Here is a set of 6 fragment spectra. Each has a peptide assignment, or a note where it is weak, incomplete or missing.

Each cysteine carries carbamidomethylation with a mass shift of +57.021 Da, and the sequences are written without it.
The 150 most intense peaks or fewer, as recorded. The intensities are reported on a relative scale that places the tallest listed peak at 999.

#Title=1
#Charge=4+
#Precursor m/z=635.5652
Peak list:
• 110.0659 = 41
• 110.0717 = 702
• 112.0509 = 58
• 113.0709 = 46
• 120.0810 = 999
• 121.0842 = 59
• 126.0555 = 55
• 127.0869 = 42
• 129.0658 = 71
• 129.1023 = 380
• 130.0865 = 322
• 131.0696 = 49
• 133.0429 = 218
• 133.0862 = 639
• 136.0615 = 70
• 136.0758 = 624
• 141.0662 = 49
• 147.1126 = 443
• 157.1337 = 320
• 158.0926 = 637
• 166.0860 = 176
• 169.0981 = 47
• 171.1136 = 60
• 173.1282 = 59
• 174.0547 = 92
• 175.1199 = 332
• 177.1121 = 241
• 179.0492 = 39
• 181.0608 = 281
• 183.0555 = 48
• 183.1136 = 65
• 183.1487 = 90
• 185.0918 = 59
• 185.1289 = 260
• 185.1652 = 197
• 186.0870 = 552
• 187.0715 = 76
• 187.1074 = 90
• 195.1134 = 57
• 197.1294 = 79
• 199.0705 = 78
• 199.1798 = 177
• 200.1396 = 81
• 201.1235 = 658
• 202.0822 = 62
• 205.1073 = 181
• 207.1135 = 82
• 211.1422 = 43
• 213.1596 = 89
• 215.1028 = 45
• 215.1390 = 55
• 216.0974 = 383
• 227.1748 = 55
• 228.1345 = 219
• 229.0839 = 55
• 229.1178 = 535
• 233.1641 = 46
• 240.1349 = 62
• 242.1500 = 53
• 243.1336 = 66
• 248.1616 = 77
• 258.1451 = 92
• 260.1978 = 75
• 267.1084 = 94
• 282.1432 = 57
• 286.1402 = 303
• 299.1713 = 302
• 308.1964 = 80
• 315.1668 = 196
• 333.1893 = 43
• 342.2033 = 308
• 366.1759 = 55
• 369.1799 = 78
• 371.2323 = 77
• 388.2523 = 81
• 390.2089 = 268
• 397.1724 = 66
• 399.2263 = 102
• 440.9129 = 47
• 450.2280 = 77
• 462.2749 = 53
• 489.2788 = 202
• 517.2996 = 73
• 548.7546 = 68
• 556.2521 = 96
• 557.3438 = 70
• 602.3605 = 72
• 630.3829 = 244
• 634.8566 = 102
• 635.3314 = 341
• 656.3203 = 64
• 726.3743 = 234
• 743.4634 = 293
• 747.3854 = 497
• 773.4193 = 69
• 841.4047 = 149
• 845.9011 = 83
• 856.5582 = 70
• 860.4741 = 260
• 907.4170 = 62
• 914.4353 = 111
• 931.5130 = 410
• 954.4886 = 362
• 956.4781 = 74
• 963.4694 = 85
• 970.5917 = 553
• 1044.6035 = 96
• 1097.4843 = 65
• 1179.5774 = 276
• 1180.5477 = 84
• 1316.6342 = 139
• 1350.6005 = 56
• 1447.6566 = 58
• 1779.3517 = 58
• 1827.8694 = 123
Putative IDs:
1. SQADVIVHEIMHSW[Dioxidation]TGNLVTNR | doubtful
Ion assignments:
  110.0717 Imm-H
  158.0926 y1-NH3
  175.1199 y1
  199.0705 b2-NH3
  216.0974 b2
  390.2089 y3
  489.2788 y4
  602.3605 y5
  773.4193 y7
  963.4694 y16++
  1179.5774 y10
  1316.6342 y11
  1447.6566 y12

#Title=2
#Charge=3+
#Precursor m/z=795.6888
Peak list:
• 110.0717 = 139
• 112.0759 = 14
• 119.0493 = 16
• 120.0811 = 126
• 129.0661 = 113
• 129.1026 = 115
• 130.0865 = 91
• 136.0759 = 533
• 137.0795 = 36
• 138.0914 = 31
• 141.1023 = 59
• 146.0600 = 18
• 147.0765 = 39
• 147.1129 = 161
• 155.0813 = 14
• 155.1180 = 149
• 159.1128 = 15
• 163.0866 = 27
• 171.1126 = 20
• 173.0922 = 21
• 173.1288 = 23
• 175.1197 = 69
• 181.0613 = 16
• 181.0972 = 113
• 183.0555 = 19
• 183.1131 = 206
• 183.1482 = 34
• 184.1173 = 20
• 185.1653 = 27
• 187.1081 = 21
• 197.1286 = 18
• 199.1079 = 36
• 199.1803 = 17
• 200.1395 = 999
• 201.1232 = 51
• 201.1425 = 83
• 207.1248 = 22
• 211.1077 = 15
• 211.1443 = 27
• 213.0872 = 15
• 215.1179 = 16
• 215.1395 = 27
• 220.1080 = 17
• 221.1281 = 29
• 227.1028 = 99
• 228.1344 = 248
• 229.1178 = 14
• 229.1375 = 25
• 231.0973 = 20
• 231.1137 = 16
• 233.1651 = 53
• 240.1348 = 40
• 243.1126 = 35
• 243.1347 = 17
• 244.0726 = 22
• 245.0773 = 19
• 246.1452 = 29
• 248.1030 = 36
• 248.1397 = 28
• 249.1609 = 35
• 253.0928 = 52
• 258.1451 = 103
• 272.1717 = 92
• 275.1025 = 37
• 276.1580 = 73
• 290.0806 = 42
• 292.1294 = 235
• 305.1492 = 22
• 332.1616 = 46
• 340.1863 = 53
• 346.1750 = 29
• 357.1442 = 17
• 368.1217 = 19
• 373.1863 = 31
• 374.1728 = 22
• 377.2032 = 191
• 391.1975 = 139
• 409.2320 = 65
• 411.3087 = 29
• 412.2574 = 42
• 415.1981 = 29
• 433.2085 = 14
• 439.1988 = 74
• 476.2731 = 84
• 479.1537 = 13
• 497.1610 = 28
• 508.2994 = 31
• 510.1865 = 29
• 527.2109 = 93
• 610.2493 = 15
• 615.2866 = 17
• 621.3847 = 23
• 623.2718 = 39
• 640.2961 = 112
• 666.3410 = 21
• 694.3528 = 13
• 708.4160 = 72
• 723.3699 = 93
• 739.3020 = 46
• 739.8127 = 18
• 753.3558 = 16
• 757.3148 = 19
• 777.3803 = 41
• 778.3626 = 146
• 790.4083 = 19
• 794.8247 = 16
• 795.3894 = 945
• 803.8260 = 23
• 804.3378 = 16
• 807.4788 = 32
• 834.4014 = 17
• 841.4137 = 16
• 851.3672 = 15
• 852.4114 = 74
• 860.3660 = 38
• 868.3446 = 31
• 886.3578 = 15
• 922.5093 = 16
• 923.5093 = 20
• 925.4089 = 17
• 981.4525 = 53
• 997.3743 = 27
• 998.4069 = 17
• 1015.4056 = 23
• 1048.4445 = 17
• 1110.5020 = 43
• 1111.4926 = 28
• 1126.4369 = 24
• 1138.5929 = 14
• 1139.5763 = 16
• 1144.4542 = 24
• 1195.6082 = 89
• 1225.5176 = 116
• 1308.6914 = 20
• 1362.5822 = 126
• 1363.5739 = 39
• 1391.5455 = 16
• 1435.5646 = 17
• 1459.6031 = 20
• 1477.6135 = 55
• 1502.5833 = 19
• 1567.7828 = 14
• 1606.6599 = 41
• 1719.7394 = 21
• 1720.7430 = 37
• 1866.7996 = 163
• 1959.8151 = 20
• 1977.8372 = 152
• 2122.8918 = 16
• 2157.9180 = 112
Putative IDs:
1. NLYQFLEDHDEEEGW[Trp->Kynurenin]VTEK | fairly confident
Ion assignments:
  110.0717 Imm-H
  120.0811 Imm-F
  129.1026 y1-H2O
  130.0865 y1-NH3
  136.0759 Imm-Y
  137.0795 Imm-Y 13C
  147.1129 y1
  173.1288 int(VT-CO)
  183.1131 int(VT-H2O)
  184.1173 int(VT-H2O) 13C
  200.1395 a2
  201.1232 int(VT)
  201.1425 a2 13C
  211.1077 b2-NH3
  213.0872 int(TE-H2O)
  215.1395 int(LE-CO)
  220.1080 int(GW[Trp->Kynurenin]-CO)
  228.1344 b2
  229.1375 b2 13C
  231.0973 int(TE)
  243.1347 int(LE)
  245.0773 int(ED)
  248.1030 int(GW[Trp->Kynurenin])
  253.0928 int(DH)
  258.1451 y2-H2O
  276.1580 y2
  292.1294 int(YQ)
  368.1217 int(DHD)
  373.1863 b3-H2O
  374.1728 b3-NH3
  377.2032 y3
  391.1975 b3
  439.1988 int(YQF)
  476.2731 y4
  497.1610 int(EDHD)
  666.3410 y5
  723.3699 y6
  739.3020 y12++
  803.8260 y13++
  834.4014 y7-H2O
  851.3672 b14-H2O++
  852.4114 y7
  860.3660 b14++
  925.4089 y15-NH3++
  981.4525 y8
  1110.5020 y9
  1225.5176 y10
  1362.5822 y11
  1363.5739 y11 13C
  1459.6031 y12-H2O
  1477.6135 y12
  1606.6599 y13
  1719.7394 b14
  1720.7430 b14 13C
  1866.7996 y15
  1977.8372 y16-NH3
  2157.9180 y17

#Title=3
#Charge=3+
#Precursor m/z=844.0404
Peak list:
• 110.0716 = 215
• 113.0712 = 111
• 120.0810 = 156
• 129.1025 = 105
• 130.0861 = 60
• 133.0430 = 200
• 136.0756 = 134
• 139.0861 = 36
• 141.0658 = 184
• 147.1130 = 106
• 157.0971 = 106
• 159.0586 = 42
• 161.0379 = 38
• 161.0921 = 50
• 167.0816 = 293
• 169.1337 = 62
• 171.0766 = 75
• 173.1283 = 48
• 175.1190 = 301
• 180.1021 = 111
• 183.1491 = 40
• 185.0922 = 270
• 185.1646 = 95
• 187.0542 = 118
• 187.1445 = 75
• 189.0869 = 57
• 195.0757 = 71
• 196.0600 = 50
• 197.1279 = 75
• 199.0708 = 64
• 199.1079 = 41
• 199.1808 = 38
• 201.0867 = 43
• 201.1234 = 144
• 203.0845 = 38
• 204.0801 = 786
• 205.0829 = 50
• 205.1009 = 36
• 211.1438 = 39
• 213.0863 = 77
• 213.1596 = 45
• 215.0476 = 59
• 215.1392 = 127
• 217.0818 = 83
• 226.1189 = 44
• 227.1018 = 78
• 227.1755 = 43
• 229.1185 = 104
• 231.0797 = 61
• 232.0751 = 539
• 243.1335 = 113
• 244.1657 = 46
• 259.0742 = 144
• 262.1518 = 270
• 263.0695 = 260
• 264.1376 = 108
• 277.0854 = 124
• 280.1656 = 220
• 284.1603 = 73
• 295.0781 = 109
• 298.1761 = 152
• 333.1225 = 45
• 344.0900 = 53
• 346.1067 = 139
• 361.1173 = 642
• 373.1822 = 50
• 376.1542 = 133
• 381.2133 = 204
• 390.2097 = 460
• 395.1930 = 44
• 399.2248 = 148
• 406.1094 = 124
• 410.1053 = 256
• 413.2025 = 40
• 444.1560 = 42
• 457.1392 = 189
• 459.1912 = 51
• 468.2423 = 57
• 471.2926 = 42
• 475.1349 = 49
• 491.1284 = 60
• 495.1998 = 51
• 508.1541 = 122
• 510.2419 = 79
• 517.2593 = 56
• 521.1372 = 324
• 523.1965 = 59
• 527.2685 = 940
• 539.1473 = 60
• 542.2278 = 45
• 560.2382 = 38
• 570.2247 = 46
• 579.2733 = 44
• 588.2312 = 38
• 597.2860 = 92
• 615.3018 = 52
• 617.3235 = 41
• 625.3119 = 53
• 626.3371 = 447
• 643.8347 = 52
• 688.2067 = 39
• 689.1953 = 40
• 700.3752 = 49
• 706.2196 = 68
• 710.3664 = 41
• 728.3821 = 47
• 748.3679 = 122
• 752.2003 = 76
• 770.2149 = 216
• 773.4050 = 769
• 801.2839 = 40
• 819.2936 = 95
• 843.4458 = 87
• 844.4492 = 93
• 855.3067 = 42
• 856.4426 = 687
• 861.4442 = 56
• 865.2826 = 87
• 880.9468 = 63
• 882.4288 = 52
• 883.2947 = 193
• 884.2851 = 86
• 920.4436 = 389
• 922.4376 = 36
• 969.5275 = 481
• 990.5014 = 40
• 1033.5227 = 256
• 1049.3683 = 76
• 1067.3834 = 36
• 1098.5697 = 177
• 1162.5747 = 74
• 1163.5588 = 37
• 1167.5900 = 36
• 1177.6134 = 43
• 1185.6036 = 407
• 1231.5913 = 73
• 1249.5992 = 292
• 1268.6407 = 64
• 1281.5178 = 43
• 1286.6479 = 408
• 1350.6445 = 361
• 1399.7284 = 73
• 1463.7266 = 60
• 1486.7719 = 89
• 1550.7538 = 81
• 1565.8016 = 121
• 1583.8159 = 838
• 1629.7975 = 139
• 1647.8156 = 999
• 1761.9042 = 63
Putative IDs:
1. CAEMM[Dioxidation]DLPSLTSELM[Oxidation]FVHQSR | leaning
2. CAEM[Dioxidation]MDLPSLTSELM[Oxidation]FVHQSR | doubtful
Too few site-determining ions to place the modification firmly.
Ion assignments, assuming the first:
  110.0716 Imm-H
  120.0810 Imm-F
  133.0430 a1
  157.0971 int(PS-CO)
  161.0921 int(TS-CO)
  167.0816 int(PS-H2O)
  171.0766 int(TS-H2O)
  173.1283 int(SL-CO)
  175.1190 y1
  183.1491 int(LP-CO)
  185.0922 int(PS)
  187.1445 int(LT-CO)
  189.0869 int(TS)
  197.1279 int(LT-H2O)
  199.0708 int(SE-H2O)
  201.0867 int(AE)
  201.1234 int(SL)
  204.0801 a2
  205.0829 a2 13C
  211.1438 int(LP)
  215.1392 int(LT)
  217.0818 int(SE)
  229.1185 int(DL)
  232.0751 b2
  243.1335 int(EL)
  262.1518 y2
  264.1376 y4++
  280.1656 int(LPS-H2O)
  295.0781 int(MM[Dioxidation])
  298.1761 int(LPS)
  333.1225 a3
  361.1173 b3
  373.1822 y3-NH3
  390.2097 y3
  399.2248 int(PSLT)
  410.1053 int(MM[Dioxidation]D)
  413.2025 int(DLPS)
  510.2419 y4-NH3
  527.2685 y4
  539.1473 int(EMM[Dioxidation]D)
  615.3018 int(PSLTSE)
  626.3371 y5
  752.2003 b6-H2O
  770.2149 b6
  773.4050 y6
  855.3067 a7
  856.4426 y7-CH4SO
  865.2826 b7-H2O
  880.9468 y15++
  883.2947 b7
  920.4436 y7
  969.5275 y8-CH4SO
  1033.5227 y8
  1049.3683 b9-H2O
  1067.3834 b9
  1098.5697 y9-CH4SO
  1162.5747 y9
  1185.6036 y10-CH4SO
  1231.5913 y10-H2O
  1249.5992 y10
  1281.5178 b11
  1286.6479 y11-CH4SO
  1350.6445 y11
  1399.7284 y12-CH4SO
  1463.7266 y12
  1486.7719 y13-CH4SO
  1550.7538 y13
  1583.8159 y14-CH4SO
  1629.7975 y14-H2O
  1647.8156 y14

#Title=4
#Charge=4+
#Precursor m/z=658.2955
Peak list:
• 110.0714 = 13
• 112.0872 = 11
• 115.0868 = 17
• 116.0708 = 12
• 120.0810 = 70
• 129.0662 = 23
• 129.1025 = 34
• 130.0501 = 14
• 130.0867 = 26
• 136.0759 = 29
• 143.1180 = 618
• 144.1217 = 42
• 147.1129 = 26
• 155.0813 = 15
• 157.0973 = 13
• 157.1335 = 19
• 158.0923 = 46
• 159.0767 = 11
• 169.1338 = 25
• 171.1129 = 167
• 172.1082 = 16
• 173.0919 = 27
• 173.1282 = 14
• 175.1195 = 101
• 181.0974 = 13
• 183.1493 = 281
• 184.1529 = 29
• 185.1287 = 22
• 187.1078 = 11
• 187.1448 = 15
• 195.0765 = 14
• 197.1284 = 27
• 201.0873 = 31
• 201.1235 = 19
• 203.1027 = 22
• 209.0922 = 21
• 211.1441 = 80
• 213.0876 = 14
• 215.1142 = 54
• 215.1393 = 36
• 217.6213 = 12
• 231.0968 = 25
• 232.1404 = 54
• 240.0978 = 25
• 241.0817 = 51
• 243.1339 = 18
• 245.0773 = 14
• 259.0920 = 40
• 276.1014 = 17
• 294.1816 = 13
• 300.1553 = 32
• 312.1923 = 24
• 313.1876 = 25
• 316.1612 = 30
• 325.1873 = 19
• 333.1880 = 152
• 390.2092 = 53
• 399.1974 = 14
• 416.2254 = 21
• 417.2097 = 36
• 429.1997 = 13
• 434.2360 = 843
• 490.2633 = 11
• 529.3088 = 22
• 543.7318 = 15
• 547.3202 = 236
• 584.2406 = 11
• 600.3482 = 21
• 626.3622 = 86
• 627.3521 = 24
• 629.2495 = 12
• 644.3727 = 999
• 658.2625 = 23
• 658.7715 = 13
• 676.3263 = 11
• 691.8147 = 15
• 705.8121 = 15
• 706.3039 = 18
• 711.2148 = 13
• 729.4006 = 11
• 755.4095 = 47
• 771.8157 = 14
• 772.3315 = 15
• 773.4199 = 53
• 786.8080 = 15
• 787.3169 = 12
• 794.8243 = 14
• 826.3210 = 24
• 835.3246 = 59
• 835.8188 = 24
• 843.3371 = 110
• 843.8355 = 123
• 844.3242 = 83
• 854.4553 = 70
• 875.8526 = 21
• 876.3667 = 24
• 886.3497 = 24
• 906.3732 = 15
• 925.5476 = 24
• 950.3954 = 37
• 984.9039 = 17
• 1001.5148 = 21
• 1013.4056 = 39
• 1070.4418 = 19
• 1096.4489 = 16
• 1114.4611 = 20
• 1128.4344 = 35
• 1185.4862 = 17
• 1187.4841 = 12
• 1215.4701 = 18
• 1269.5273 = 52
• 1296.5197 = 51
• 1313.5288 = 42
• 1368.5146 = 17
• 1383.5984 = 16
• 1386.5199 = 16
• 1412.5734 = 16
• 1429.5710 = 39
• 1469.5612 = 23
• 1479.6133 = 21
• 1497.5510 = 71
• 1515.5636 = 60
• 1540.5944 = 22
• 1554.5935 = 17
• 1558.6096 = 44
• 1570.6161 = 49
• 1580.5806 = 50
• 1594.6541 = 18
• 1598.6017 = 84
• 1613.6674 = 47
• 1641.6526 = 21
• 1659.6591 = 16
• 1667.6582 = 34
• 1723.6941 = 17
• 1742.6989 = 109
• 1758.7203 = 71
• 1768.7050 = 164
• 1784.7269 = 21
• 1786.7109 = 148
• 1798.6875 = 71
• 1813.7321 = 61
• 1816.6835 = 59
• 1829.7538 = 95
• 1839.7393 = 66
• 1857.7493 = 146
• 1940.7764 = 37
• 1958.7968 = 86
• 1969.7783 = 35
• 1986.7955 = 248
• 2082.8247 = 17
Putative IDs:
1. GIEEEDVSPGFVLCDTAEPITTGR, carrying a calcium ion in place of two protons (+37.947 Da) at an undetermined site | tentative
Ion assignments:
  112.0872 Imm-R-NH3
  120.0810 Imm-F
  143.1180 a2
  144.1217 a2 13C
  155.0813 int(PG)
  158.0923 y1-NH3
  159.0767 int(TG)
  171.1129 b2
  173.0919 int(TA)
  175.1195 y1
  183.1493 int(PI-CO)
  184.1529 int(PI-CO) 13C
  187.1078 int(VS)
  187.1448 int(IT-CO)
  197.1284 int(IT-H2O)
  201.0873 int(AE)
  203.1027 int(TT)
  211.1441 int(PI)
  215.1142 y2-NH3
  215.1393 int(IT)
  217.6213 y4++
  231.0968 int(EE-CO)
  232.1404 y2
  241.0817 int(EE-H2O)
  243.1339 int(IE)
  259.0920 int(EE)
  294.1816 int(PIT-H2O)
  300.1553 b3
  312.1923 int(PIT)
  316.1612 y3-NH3
  333.1880 y3
  416.2254 y4-H2O
  417.2097 y4-NH3
  429.1997 b4
  434.2360 y4
  529.3088 y5-H2O
  547.3202 y5
  626.3622 y6-H2O
  627.3521 y6-NH3
  644.3727 y6
  711.2148 b6
  755.4095 y7-H2O
  773.4199 y7
  1667.6582 b15-H2O
  1758.7203 a16
  1768.7050 b16-H2O
  1786.7109 b16
  1829.7538 a17
  1839.7393 b17-H2O
  1857.7493 b17
  1958.7968 a18
  1986.7955 b18

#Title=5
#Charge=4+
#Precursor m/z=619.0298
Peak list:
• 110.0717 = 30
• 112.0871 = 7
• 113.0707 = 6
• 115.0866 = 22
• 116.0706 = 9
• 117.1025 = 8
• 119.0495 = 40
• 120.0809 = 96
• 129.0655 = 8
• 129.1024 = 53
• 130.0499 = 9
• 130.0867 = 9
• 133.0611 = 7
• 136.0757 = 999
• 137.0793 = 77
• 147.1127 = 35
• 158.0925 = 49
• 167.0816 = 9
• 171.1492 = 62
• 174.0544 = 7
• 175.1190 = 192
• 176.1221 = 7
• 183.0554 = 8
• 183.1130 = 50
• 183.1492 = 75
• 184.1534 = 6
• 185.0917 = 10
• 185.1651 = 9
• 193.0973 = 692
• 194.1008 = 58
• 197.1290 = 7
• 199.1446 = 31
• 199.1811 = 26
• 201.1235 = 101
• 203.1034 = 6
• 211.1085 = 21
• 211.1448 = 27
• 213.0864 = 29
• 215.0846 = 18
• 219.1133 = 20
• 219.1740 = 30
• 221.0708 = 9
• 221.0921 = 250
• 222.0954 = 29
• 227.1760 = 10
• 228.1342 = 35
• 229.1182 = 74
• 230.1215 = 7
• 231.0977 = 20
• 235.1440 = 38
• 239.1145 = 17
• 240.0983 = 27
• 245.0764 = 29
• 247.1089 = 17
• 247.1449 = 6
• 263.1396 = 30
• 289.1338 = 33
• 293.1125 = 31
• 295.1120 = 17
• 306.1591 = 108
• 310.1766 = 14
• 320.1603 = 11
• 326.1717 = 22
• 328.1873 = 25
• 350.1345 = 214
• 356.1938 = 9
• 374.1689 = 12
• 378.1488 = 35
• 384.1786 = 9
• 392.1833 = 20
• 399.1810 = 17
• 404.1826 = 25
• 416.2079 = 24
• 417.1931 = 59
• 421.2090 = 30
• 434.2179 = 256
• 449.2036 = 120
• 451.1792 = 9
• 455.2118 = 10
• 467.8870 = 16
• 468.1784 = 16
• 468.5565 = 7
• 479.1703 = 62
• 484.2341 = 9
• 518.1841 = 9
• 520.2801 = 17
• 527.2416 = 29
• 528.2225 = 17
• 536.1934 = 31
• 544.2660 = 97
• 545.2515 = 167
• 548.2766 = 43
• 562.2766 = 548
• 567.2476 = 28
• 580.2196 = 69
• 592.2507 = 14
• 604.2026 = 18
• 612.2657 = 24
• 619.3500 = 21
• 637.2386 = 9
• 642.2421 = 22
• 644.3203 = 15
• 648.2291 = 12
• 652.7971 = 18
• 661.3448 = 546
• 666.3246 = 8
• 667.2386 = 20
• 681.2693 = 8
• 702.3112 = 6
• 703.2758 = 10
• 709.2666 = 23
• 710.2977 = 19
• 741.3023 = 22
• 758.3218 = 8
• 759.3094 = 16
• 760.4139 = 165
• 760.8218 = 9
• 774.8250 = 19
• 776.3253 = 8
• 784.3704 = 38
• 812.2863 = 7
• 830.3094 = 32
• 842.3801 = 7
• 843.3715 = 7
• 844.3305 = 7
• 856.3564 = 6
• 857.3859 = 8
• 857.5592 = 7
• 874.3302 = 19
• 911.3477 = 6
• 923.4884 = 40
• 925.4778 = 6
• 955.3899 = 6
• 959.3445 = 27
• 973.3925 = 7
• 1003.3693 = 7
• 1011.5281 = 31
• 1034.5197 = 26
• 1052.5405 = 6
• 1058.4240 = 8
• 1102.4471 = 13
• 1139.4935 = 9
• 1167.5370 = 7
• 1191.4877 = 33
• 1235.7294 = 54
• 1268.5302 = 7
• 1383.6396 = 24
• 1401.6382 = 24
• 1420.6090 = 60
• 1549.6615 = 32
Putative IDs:
1. GYEVVYMTEPIDEYVVQQMR, carrying an aluminium ion in place of three protons (+23.958 Da) at an undetermined site | fairly confident
Ion assignments:
  112.0871 Imm-R-NH3
  136.0757 Imm-Y
  137.0793 Imm-Y 13C
  158.0925 y1-NH3
  171.1492 int(VV-CO)
  175.1190 y1
  176.1221 y1 13C
  183.1492 int(PI-CO)
  184.1534 int(PI-CO) 13C
  193.0973 a2
  194.1008 a2 13C
  199.1446 int(VV)
  201.1235 int(EV-CO)
  203.1034 int(TE-CO)
  211.1085 int(EV-H2O)
  211.1448 int(PI)
  213.0864 int(TE-H2O)
  221.0921 b2
  222.0954 b2 13C
  228.1342 int(VQ)
  229.1182 int(EV)
  230.1215 int(EV) 13C
  231.0977 int(TE)
  235.1440 int(VY-CO)
  263.1396 int(VY)
  289.1338 y2-NH3
  293.1125 int(YE)
  295.1120 int(YM)
  306.1591 y2
  310.1766 int(EVV-H2O)
  328.1873 int(EVV)
  350.1345 b3
  356.1938 int(VQQ)
  374.1689 int(YEV-H2O)
  392.1833 int(YEV)
  416.2079 y3-H2O
  417.1931 y3-NH3
  421.2090 a4
  434.2179 y3
  449.2036 b4
  479.1703 int(EPID[Cation:Al])
  520.2801 a5
  544.2660 y4-H2O
  545.2515 y4-NH3
  548.2766 b5
  562.2766 y4
  644.3203 y5-NH3
  652.7971 y10++
  661.3448 y5
  741.3023 int(PID[Cation:Al]EYV)
  760.4139 y6
  842.3801 b7
  1383.6396 y11-H2O
  1401.6382 y11

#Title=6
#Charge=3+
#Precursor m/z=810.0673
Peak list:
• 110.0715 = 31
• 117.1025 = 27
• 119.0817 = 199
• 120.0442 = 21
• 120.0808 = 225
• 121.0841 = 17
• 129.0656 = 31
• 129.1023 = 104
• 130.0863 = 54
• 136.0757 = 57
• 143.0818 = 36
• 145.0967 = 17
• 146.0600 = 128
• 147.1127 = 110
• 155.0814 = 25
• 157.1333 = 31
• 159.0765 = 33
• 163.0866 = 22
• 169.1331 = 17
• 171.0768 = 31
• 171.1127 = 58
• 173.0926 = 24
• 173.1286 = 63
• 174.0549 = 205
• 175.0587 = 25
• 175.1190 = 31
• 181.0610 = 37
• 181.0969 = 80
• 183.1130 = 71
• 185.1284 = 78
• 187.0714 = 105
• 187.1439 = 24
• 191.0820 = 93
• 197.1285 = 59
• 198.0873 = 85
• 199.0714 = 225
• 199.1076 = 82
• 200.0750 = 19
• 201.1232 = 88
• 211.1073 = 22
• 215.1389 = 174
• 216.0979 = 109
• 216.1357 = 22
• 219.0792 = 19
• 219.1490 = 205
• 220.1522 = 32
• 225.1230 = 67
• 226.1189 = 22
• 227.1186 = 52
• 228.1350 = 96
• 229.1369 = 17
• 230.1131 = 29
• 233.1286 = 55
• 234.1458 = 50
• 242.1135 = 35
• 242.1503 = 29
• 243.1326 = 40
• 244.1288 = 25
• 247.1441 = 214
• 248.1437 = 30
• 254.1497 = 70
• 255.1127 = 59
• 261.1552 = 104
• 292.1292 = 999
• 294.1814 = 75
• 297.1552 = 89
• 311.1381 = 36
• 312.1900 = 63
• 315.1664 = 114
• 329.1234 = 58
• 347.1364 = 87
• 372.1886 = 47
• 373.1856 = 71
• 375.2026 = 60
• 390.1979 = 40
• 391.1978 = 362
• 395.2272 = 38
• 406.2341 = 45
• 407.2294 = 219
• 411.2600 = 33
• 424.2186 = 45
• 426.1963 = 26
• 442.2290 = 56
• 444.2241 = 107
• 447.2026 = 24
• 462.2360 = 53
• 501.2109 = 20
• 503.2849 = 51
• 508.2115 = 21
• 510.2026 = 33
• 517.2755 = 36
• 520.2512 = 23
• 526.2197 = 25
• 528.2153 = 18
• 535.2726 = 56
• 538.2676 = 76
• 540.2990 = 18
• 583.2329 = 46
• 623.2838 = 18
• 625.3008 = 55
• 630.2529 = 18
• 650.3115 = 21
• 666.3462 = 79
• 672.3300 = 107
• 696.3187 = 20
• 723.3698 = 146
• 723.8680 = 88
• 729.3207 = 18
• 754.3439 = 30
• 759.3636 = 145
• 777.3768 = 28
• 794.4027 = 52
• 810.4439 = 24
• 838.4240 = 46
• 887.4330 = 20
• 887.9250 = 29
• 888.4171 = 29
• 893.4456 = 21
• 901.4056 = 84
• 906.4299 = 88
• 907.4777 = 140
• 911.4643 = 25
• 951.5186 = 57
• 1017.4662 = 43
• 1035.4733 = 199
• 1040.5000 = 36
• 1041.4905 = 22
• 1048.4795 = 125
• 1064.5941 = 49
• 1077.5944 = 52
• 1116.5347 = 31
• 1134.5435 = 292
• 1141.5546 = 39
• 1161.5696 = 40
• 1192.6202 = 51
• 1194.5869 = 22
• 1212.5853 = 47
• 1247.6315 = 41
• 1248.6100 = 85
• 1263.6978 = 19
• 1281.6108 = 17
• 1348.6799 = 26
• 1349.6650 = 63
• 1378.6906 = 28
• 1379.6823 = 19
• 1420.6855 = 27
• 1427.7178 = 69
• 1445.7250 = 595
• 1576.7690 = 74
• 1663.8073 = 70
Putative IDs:
1. TW[Trp->Kynurenin]VFVQSMPTIVEFSHETASK | fairly confident
Ion assignments:
  110.0715 Imm-H
  120.0808 Imm-F
  121.0841 Imm-F 13C
  129.1023 y1-H2O
  130.0863 y1-NH3
  145.0967 int(TA-CO)
  147.1127 y1
  155.0814 int(TA-H2O)
  159.0765 int(AS)
  171.1127 int(PT-CO)
  173.0926 int(TA)
  181.0969 int(PT-H2O)
  187.1439 int(TI-CO)
  197.1285 int(TI-H2O)
  198.0873 int(QS-H2O)
  199.1076 int(PT)
  215.1389 int(TI)
  216.0979 int(QS)
  216.1357 y2-H2O
  219.0792 int(SM)
  219.1490 int(VF-CO)
  220.1522 int(VF-CO) 13C
  228.1350 int(VQ)
  229.1369 int(VQ) 13C
  234.1458 y2
  247.1441 int(VF)
  292.1292 b2
  294.1814 int(PTI-H2O)
  297.1552 int(VQS-H2O)
  312.1900 int(PTI)
  315.1664 int(VQS)
  347.1364 int(QSM)
  373.1856 b3-H2O
  375.2026 int(FVQ)
  391.1978 b3
  406.2341 y4
  411.2600 int(PTIV)
  462.2360 int(FVQS)
  501.2109 int(EFSH)
  520.2512 b4-H2O
  535.2726 y5
  538.2676 b4
  540.2990 int(PTIVE)
  672.3300 y6
  723.3698 y13++
  723.8680 y13++ 13C
  759.3636 y7
  887.4330 y16-H2O++
  887.9250 y16-NH3++
  906.4299 y8
  1017.4662 y9-H2O
  1035.4733 y9
  1116.5347 y10-H2O
  1134.5435 y10
  1141.5546 b20++
  1247.6315 y11
  1348.6799 y12
  1427.7178 y13-H2O
  1445.7250 y13
  1576.7690 y14
  1663.8073 y15

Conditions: The study covers Spodoptera frugiperda and Trichoplusia ni. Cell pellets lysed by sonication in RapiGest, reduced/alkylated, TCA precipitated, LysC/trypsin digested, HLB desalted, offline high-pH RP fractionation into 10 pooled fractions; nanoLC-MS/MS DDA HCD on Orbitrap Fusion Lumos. Proteins were cut into peptides with trypsin. Fragment m/z values are singly charged equivalents where a charge could be assigned, and as recorded otherwise.